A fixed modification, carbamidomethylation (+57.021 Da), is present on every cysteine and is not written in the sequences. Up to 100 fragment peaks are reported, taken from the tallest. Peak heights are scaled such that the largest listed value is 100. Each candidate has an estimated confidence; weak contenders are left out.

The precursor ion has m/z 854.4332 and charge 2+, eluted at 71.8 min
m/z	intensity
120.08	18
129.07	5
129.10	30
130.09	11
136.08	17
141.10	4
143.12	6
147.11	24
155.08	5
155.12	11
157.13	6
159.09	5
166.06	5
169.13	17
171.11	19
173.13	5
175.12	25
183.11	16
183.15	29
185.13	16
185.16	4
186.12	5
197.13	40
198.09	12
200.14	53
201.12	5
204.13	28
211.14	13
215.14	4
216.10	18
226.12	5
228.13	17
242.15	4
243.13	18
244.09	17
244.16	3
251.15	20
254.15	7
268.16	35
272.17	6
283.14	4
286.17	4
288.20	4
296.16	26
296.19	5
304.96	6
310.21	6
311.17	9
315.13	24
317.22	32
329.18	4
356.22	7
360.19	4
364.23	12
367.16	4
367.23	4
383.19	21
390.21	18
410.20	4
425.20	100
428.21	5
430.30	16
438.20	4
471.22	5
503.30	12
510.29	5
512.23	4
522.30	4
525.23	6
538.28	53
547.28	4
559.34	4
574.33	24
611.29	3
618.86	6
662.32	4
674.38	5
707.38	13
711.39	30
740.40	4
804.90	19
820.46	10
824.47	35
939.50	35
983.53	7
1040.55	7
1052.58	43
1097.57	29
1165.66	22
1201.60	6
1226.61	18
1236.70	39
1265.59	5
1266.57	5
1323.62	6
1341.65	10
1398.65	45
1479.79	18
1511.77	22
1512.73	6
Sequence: VPLGDEGGYINASFIR, probability 99%
Modifications: none
Monoisotopic mass: 1706.8628 Da
Intensity explained: 26%
Cleavages seen: 13 of 15
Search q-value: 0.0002
Source protein: Tyrosine-protein phosphatase non-receptor type 13 (Ptpn13, Q64512)
Organism: Mus musculus
Residues the ladder does not order: N11-A12, S13-F14
Labelled peaks: 1398.65 is y13; 197.13 is b2; 268.16 is int. PLG; 1097.57 is y10; 175.12 is y1; 1511.77 is y14; 804.90 is y15++; 120.08 is imm. F; 1226.61 is y11; 169.13 is a2; 136.08 is imm. Y; 244.09 is int. EGG; 707.38 is y6; 1341.65 is y12; 820.46 is y7; 983.53 is y8; 1040.55 is y9; 1323.62 is y12-H2O; 310.21 is b3; 367.23 is b4; 512.23 is int. PLGDE; 662.32 is y12-H2O++; 288.20 is y2; 522.30 is y4

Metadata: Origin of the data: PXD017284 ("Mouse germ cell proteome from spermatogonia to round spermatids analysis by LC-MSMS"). The specimen is from Mus musculus. Sample conditions: material: male germ cells; fraction: fraction 3. Digestion of the proteins employed trypsin. Recorded with HCD fragmentation (instrument: Q Exactive HF).